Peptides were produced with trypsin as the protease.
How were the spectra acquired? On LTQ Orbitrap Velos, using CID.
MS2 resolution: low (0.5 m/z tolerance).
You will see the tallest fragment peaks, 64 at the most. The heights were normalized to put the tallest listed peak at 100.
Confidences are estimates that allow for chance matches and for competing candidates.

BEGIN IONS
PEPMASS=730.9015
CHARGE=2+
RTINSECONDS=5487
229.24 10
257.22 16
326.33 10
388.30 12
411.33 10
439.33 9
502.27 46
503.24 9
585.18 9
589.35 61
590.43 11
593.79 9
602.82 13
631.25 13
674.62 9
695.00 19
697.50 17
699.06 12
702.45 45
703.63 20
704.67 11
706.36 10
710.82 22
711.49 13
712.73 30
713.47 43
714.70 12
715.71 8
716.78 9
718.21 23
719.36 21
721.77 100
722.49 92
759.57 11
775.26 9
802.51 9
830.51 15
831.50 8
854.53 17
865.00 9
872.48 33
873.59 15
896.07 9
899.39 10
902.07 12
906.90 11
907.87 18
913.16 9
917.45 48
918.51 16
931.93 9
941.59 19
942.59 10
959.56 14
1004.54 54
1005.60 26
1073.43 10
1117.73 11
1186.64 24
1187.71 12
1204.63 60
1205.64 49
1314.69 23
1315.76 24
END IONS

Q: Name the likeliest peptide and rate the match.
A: IE[Methyl]SLSSQLSNLQK 90%

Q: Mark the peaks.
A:
229.24 a2
257.22 b2
388.30 y3
439.33 b4-H2O
502.27 y4
503.24 y4 13C
589.35 y5
590.43 y5 13C
602.82 y11^2
631.25 b6
674.62 y12^2
702.45 y6
703.63 y6 13C
721.77 parent-H2O^2
830.51 y7
831.50 y7 13C
854.53 b8-H2O
872.48 b8
873.59 b8 13C
917.45 y8
918.51 y8 13C
941.59 b9-H2O
942.59 b9-H2O 13C
959.56 b9
1004.54 y9
1005.60 y9 13C
1073.43 b10
1117.73 y10
1186.64 b11
1187.71 b11 13C
1204.63 y11
1205.64 y11 13C
1314.69 b12
1315.76 b12 13C

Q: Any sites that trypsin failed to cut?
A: No missed cleavages.

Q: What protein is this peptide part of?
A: Lamin-B1 (Lmnb1, P14733), residues 301 to 313.

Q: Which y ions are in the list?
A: y3, y4, y5, y6, y7, y8, y9, y10, y11 and y12.